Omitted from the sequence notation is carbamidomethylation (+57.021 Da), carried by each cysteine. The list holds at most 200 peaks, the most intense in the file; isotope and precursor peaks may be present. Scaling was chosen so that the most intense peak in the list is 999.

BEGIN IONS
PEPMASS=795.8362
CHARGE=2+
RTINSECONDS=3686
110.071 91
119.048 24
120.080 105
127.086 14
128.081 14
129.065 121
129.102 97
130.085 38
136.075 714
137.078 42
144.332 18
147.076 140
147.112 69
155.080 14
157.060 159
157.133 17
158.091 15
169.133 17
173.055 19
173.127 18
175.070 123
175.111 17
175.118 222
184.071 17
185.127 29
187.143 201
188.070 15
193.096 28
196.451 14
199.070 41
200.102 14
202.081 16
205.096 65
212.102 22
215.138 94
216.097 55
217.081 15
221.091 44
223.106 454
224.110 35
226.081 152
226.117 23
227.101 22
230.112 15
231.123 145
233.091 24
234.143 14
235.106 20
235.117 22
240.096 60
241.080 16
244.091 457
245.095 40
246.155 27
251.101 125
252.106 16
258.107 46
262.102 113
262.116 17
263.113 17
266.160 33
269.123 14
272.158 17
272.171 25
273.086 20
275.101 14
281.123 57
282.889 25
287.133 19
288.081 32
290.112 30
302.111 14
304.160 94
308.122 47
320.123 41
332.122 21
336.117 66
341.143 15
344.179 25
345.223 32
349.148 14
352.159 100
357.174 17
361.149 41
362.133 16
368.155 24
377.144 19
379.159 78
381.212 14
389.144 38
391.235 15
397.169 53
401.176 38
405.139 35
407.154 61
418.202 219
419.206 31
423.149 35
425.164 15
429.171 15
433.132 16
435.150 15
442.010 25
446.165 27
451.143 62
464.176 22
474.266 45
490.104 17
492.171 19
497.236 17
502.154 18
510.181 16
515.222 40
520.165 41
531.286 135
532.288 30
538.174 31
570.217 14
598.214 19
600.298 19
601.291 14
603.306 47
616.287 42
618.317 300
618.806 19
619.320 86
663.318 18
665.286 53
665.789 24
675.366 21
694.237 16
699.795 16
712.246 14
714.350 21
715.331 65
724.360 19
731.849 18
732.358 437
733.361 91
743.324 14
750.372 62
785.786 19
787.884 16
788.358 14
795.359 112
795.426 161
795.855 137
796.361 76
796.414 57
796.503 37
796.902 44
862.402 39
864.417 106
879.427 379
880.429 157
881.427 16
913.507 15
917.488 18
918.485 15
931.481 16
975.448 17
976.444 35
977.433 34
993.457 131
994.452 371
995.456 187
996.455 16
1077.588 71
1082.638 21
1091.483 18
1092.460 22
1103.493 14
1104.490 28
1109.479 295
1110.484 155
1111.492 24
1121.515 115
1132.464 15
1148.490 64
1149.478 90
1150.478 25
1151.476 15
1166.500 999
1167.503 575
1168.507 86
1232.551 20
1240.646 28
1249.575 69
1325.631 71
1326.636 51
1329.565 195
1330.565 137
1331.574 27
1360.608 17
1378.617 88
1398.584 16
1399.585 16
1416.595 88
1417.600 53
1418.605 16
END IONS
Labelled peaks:
175.118: y1
304.160: y2
418.202: y3
531.286: y4
618.317: y5
732.358: y6
879.427: y7
994.452: y8
1109.479: y9
1166.500: y10
1329.565: y11
665.286: y11 2+
1416.595: y12
175.070: b2
262.102: b3
425.164: b4
158.091: y1-NH3
287.133: y2-NH3
401.176: y3-NH3
601.291: y5-NH3
714.350: y6-H2O
715.331: y6-NH3
862.402: y7-NH3
976.444: y8-H2O
977.433: y8-NH3
1092.460: y9-NH3
1148.490: y10-H2O
1149.478: y10-NH3
1398.584: y12-H2O
699.795: y12-H2O 2+
157.060: b2-H2O
244.091: b3-H2O
407.154: b4-H2O
464.176: b5-H2O
147.076: a2
397.169: a4
173.055: internal GD
184.071: internal NS-H2O
193.096: internal YG-CO
202.081: internal NS
221.091: internal YG
223.106: internal SY-CO
233.091: internal SY-H2O
251.101: internal SY
262.116: internal FN
288.081: internal GDD
290.112: internal SYG-H2O
308.122: internal SYG
336.117: internal YGD
349.148: internal FNS
357.174: internal LNE
377.144: internal DFN
423.149: internal SYGD
435.150: internal GDDF
451.143: internal YGDD
492.171: internal DDFN
120.080: imm(F)
136.075: imm(Y)
137.078: imm(Y) 13C
224.110: internal SY-CO 13C
245.095: b3-H2O 13C
252.106: internal SY 13C
419.206: y3 13C
532.288: y4 13C
619.320: y5 13C
665.789: y11 2+ 13C
733.361: y6 13C
880.429: y7 13C
881.427: y7 13C2
995.456: y8 13C
996.455: y8 13C2
1110.484: y9 13C
1111.492: y9 13C2
1150.478: y10-NH3 13C
1151.476: y10-NH3 13C2
1167.503: y10 13C
1168.507: y10 13C2
1330.565: y11 13C
1331.574: y11 13C2
1399.585: y12-H2O 13C
1417.600: y12 13C
1418.605: y12 13C2
Candidate sequences:
#1 SSSYGDDFNSLNER (confident, 99%)
Molecular formula: C65H95N19O28
Theoretical neutral mass: 1589.6594 Da
Intensity explained: 66%
Backbone bonds with an ion: 12 of 13
From protein: Mixed lineage kinase domain like pseudokinase (MLKL, A0A671U353)
Location: 88-101
Neutral mass: 1589.658 Da
Order taken from the database: none

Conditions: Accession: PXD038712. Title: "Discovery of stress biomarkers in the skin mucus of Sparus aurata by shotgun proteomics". Organism of origin: Sparus aurata. Experimental condition: material: skin mucus; treatment: hypoxia. The digest was prepared with trypsin. The instrument in this experiment was Q Exactive.